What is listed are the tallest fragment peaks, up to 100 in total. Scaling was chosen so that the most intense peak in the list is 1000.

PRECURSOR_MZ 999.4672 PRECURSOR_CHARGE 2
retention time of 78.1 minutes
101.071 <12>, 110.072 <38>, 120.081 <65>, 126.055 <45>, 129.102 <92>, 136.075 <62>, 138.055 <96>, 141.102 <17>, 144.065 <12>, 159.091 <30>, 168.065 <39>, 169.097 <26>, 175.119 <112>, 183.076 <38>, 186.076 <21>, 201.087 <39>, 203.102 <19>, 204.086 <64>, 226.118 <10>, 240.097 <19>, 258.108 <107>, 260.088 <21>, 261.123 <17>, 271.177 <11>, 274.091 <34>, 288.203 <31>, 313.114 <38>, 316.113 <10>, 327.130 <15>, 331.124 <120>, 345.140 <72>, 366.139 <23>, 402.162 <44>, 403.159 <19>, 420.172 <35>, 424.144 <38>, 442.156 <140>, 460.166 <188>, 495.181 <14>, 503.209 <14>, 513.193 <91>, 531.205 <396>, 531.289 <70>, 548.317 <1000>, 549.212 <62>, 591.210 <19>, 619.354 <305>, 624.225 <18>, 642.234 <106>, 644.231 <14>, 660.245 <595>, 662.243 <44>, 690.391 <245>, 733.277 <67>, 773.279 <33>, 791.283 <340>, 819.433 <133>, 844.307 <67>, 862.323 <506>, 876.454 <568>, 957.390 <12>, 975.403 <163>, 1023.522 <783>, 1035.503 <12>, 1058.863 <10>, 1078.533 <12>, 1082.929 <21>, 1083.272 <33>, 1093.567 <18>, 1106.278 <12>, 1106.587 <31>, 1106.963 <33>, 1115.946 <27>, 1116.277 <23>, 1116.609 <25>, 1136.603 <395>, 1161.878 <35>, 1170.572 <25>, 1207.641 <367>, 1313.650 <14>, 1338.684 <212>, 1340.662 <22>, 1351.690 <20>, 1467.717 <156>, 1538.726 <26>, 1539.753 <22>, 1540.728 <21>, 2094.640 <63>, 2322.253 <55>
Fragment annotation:
548.317	y(4)
1023.522	y(9)
660.245	b(7)
876.454	y(8)
862.323	b(9)
531.205	b(6)
1136.603	y(10)
1207.641	y(11)
791.283	b(8)
619.354	y(5)
690.391	y(6)
1338.684	y(12)
460.166	b(5)
975.403	b(10)
1467.717	y(13)
442.156	b(5)-H2O
819.433	y(7)
331.124	internal-AGSD
175.119	y(1)
258.108	b(3)
642.234	b(7)-H2O
513.193	b(6)-H2O
345.140	b(4)
531.289	y(4)-NH3
844.307	b(9)-H2O
120.081	imm(F)
136.075	imm(Y)
201.087	b(2)
183.076	b(2)-H2O
773.279	b(8)-H2O
288.203	y(2)
169.097	internal-AP
260.088	internal-GSD
240.097	b(3)-H2O
261.123	internal-PY
141.102	internal-AP-CO
327.130	b(4)-H2O
503.209	a(6)
957.390	b(10)-H2O
271.177	y(2)-NH3
316.113	internal-DAE
Rank 1: [Acetyl]-SAGSDAEMAIFGEAAPYLR
Match confidence: 99%
Modifications: acetylation on the N-terminus
Chemical formula: C87H132N22O30S
Share of listed intensity explained: 84%
Cleavages seen: 16 of 18
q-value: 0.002
Protein: Myosin-8 (Myh8, P13542)
Taxon: Mus musculus
Residues the ladder does not order: S1-A2, P16-Y17

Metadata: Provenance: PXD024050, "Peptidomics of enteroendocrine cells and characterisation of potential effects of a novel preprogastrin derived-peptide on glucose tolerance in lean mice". The specimen is from Mus musculus. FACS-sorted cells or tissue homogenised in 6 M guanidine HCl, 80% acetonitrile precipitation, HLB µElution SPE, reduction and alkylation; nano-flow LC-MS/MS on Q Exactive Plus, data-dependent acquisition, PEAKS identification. Digestion protocol: none (no protease).